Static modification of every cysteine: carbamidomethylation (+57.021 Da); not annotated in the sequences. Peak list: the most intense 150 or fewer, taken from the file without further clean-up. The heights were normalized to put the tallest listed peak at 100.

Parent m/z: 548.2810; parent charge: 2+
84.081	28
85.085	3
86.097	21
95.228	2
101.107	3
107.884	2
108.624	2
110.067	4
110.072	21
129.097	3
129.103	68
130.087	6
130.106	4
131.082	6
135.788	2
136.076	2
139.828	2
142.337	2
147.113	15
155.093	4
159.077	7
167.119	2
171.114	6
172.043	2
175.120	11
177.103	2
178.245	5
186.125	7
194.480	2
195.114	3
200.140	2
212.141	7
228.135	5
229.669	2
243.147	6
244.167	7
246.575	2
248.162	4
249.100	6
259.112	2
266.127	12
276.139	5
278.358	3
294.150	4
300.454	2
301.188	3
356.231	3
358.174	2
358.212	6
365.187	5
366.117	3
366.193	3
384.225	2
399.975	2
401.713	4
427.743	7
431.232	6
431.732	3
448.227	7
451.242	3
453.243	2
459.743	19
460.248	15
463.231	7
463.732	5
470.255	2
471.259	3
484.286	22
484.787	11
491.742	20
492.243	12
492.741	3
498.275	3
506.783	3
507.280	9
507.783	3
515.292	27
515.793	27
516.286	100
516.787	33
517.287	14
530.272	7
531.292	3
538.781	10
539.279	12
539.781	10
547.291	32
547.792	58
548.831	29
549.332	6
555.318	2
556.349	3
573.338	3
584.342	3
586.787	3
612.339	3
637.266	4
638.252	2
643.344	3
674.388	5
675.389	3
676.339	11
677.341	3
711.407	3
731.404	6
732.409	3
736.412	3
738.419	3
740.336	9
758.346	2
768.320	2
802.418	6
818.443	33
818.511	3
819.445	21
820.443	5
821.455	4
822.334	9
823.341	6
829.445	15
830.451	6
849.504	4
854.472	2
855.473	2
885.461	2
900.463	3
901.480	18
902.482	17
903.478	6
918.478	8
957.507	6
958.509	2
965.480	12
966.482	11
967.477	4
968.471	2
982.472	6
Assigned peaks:
mz,ion
84.081,imm. K-17
85.085,imm. K-17+i
86.097,imm. L/I
101.107,imm. K
129.103,y_1-18
130.087,y_1-17
130.106,y_1-18+i
147.113,y_1
171.114,b_2
200.140,a_3
228.135,b_3
294.150,y_2
301.188,y_3-64
356.231,b_4
365.187,y_3
401.713,b_8^2
431.232,y_8-64^2
431.732,y_8-64^2+i
448.227,y_4-64
453.243,b_5-18
459.743,y_9-64^2
460.248,y_9-64^2+i
463.231,y_8^2
463.732,y_8^2+i
471.259,b_5
491.742,y_9^2
492.243,y_9^2+i
492.741,y_9^2+2i
516.286,precursor-64^2
516.787,precursor-64^2+i
517.287,precursor-64^2+2i
539.279,precursor-18^2
539.781,precursor-18^2+i
556.349,a_6
584.342,b_6
676.339,y_6-64
677.341,y_6-64+i
738.419,b_8-64
740.336,y_6
802.418,b_8
918.478,y_9-64
982.472,y_9
Best hit: LGGKDIM[Oxidation]AM[Oxidation]K
Match probability: 0.99
Formula: C45H82N12O15S2
Mass error: +1.0 ppm
Cleavages seen: 9 of 9
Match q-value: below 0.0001
Precursor neutral mass: 1094.547 Da
Residues whose order the peaks leave open: none
Apparently also in the isolation window: KM[Oxidation]SGTIGVER, charge 2, m/z 547.29; its peaks: y_1 175.120, b_2 276.139, y_5 573.338, y_6 674.388, y_7 731.404, y_8 818.443, y_9 965.480

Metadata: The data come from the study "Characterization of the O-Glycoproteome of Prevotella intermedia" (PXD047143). organism=Prevotella intermedia ATCC 25611 = DSM 20706. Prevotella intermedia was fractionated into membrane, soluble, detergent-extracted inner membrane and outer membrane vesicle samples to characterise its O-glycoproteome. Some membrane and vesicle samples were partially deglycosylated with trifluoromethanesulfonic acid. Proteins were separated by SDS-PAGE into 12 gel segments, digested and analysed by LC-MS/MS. Enzyme: trypsin. Tandem mass spectra were obtained on Orbitrap Fusion Lumos.